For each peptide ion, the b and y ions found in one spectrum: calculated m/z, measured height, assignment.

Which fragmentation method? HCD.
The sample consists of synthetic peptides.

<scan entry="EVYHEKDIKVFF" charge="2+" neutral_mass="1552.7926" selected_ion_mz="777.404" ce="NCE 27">
<m_z>166.086 229.118 313.155 412.223 540.318 571.796 581.816 621.330 653.402 658.283 663.348 694.864 901.405 1014.489 1025.567 1142.584 1241.652</m_z>
<int>17 11 56 7 10 32 17 100 13 19 35 88 23 33 11 19 30</int>
<label>"y1" "b2" "y2" "y3" "y4" "b9++" "y9++" "b10++" "y5" "b5" "y10++" "b11++" "b7" "b8" "y8" "b9" "b10"</label>
</scan>

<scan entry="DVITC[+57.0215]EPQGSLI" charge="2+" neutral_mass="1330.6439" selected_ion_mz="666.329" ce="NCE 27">
<m_z>132.102 215.103 245.186 328.187 429.234 589.265 614.351 718.308 743.393 903.424 1000.440 1004.472 1087.472</m_z>
<int>48 57 56 36 26 7 100 27 15 10 11 14 30</int>
<label>"y1" "b2" "y2" "b3" "b4" "b5" "y6" "b6" "y7" "y8" "b9" "y9" "b10"</label>
</scan>

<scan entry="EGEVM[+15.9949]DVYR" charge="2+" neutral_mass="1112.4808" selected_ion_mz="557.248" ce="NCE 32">
<m_z>175.119 187.071 316.114 338.182 350.160 399.694 415.182 437.251 552.278 699.313 798.381 927.424 984.445</m_z>
<int>24 17 19 57 9 19 2 40 100 100 31 6 6</int>
<label>"y1" "b2" "b3" "y2" "y5++" "y6++" "b4" "y3" "y4" "y5" "y6" "y7" "y8"</label>
</scan>

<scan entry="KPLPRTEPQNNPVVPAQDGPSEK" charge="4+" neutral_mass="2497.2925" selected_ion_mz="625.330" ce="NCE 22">
<m_z>425.898 458.249 464.722 491.272 514.256 517.262 524.301 581.322 632.289 638.344 686.870 736.404 760.347 785.939 831.384 869.984 928.437 1027.505</m_z>
<int>34 28 99 28 12 5 13 3 5 72 2 81 6 86 4 1 100 16</int>
<label>"b11+++" "b12+++" "y9++" "b13+++" "y10++" "y5" "b9++" "b10++" "y6" "b11++" "b12++" "b13++" "y7" "b14++" "y8" "b16++" "y9" "y10"</label>
</scan>

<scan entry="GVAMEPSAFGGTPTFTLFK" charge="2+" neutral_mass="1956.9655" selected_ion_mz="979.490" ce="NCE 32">
<m_z>147.113 157.097 228.134 294.181 359.175 488.217 508.313 655.381 735.885 853.482 954.529 1011.551 1068.572 1215.641 1286.678 1373.710 1470.763 1599.805</m_z>
<int>6 18 60 14 6 5 7 5 28 59 10 13 53 40 17 16 100 5</int>
<label>"y1" "b2" "b3" "y2" "b4" "b5" "y4" "y5" "y14++" "y7" "y8" "y9" "y10" "y11" "y12" "y13" "y14" "y15"</label>
</scan>

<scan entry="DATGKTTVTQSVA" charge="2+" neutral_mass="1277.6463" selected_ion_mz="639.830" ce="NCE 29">
<m_z>187.071 189.123 276.155 288.119 345.140 387.703 404.214 438.227 473.235 502.256 505.262 545.772 546.798 574.283 595.307 675.331 774.399 875.447 991.542 1003.505 1090.537 1092.589</m_z>
<int>58 50 18 34 4 6 8 18 14 16 14 58 2 16 4 20 100 46 8 20 34 4</int>
<label>"b2" "y2" "y3" "b3" "b4" "b8++" "y4" "b9++" "b5" "b10++" "y5" "b11++" "y11++" "b6" "b12++" "b7" "b8" "b9" "y10" "b10" "b11" "y11"</label>
</scan>

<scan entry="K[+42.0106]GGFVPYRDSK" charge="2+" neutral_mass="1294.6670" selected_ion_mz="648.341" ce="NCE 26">
<m_z>147.113 228.134 234.145 285.156 349.172 432.224 505.273 531.293 534.777 563.288 575.288 628.345 668.336 765.389 864.457 947.510 1011.526 1062.537 1068.547 1125.569 1149.569</m_z>
<int>7 9 27 14 1 23 3 22 5 3 3 4 3 100 17 1 6 32 13 14 5</int>
<label>"y1" "b2" "y2" "b3" "y3" "b4" "y4" "b5" "y9++" "y10++" "b10++" "b6" "y5" "y6" "y7" "b8" "y8" "b9" "y9" "y10" "b10"</label>
</scan>

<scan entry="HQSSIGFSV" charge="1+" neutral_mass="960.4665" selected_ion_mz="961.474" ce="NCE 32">
<m_z>205.118 266.125 352.187 353.157 409.208 440.189 522.292 553.273 609.324 610.294 696.356 757.363 824.415 844.395</m_z>
<int>5 100 3 26 2 27 3 20 1 22 2 21 3 9</int>
<label>"y2" "b2" "y3" "b3" "y4" "b4" "y5" "b5" "y6" "b6" "y7" "b7" "y8" "b8"</label>
</scan>

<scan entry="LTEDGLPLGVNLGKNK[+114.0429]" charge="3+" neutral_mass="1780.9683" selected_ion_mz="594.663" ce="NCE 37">
<m_z>215.139 261.156 344.182 375.199 394.225 459.209 472.270 503.294 516.230 528.812 560.315 577.338 629.314 673.399 726.367 787.442 886.510 896.472 943.532 1056.616 1153.669</m_z>
<int>26 32 2 51 1 4 1 37 17 1 100 21 22 36 8 43 8 6 26 6 17</int>
<label>"b2" "y1" "b3" "y2" "y6++" "b4" "y8++" "y3" "b5" "y9++" "y4" "y10++" "b6" "y5" "b7" "y6" "y7" "b9" "y8" "y9" "y10"</label>
</scan>

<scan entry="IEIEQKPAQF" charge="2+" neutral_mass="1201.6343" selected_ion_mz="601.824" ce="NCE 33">
<m_z>166.086 243.134 294.145 356.218 462.235 485.261 590.330 613.319 718.388 847.431 960.515 1089.557</m_z>
<int>16 100 9 5 41 3 23 2 13 25 29 6</int>
<label>"y1" "b2" "y2" "b3" "y4" "b4" "y5" "b5" "y6" "y7" "y8" "y9"</label>
</scan>